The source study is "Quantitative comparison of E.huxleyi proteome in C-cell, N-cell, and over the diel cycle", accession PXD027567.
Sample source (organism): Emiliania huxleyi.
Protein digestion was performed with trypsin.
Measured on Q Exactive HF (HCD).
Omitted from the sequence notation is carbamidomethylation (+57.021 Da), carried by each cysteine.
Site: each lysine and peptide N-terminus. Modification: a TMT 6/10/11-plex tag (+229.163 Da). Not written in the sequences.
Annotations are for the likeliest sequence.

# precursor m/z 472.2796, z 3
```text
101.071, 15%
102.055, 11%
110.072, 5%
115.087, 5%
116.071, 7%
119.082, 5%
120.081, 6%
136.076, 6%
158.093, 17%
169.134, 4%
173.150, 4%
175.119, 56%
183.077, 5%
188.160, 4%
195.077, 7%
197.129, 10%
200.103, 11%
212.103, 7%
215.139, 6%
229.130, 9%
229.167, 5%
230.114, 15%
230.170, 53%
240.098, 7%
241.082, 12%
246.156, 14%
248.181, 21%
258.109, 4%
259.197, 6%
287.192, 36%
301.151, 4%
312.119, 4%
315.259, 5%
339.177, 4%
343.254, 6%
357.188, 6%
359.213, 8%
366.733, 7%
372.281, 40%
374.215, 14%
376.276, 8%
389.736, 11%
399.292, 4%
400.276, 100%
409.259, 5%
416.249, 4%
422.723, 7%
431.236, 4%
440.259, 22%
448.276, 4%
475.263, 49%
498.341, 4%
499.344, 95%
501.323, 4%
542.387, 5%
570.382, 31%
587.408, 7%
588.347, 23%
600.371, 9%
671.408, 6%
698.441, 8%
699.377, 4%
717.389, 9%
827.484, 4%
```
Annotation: y1 at 175.119; y2 at 246.156; y3 at 374.215; y4 at 475.263; y5 at 588.347; y6 at 717.389; b1 at 287.192; b2 at 400.276; b3 at 499.344; b4 at 570.382; b5 at 698.441; b6 at 827.484; y1-NH3 at 158.093; y2-NH3 at 229.130; y3-NH3 at 357.188; y6-H2O at 699.377; a1 at 259.197; a2 at 372.281; a4 at 542.387; internal IT-H2O at 197.129; internal AQ at 200.103; internal TQ-H2O at 212.103; internal IT at 215.139; internal TQ at 230.114; internal QE-H2O at 240.098; internal QE at 258.109; internal TQA at 301.151; Q immonium at 101.071; E immonium at 102.055; cleaved tag at 230.170
Shortlist:
#1 GIVAQEITQAR (99%)
Precursor error: +1.9 ppm | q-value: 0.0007 | From protein: ATP synthase subunit b', chloroplastic (atpF2, Q4G3A0) | Protein positions: 106-116 | Species: Emiliania huxleyi